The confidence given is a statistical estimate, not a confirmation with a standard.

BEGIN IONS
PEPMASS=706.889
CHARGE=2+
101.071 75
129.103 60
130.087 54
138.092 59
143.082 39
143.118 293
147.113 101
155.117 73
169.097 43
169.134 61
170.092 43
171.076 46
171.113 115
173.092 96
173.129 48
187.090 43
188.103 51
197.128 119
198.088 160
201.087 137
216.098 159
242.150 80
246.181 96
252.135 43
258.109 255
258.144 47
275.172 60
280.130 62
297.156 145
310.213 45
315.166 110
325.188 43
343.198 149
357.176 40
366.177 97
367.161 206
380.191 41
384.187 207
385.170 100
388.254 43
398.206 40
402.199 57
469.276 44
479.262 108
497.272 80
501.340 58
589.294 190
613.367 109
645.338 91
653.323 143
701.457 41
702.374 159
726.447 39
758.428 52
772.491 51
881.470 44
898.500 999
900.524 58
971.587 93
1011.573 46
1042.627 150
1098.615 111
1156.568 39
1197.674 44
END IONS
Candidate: QSVSIPVIGNGDVK (99%)
Modifications: none
Chemical formula: C61H105N17O21
Calculated monoisotopic mass: 1411.7671 Da
Bonds covered: 8 of 13
Protein: Probable tRNA-dihydrouridine synthase 1 (dus1, P37567)
Protein's organism: Bacillus subtilis
Annotated peaks: 147.11 [y(1) +K], 246.18 [y(2) +V], 589.29 [y(6)], 702.37 [y(7) +I], 898.50 [y(9) +PV], 1011.57 [y(10) +I], 1098.62 [y(11) +S], 1197.67 [y(12) +V], 216.10 [b(2) +QS], 315.17 [b(3) +V], 402.20 [b(4) +S], 129.10 [y(1)-H2O], 130.09 [y(1)-NH3], 343.20 [y(3)-H2O], 881.47 [y(9)-NH3], 198.09 [b(2)-H2O], 297.16 [b(3)-H2O], 384.19 [b(4)-H2O], 385.17 [b(4)-NH3], 497.27 [b(5)-H2O], 101.07 [a(1)], 188.10 [a(2)], 143.12 [int. IG-CO], 169.13 [int. PV-CO], 171.11 [int. IG], 197.13 [int. PV], 310.21 [int. IPV]

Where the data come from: Source organism: Bacillus subtilis subsp. subtilis str. 168. The sample: strain: 168. The protease here was trypsin. These spectra were measured on Q Exactive.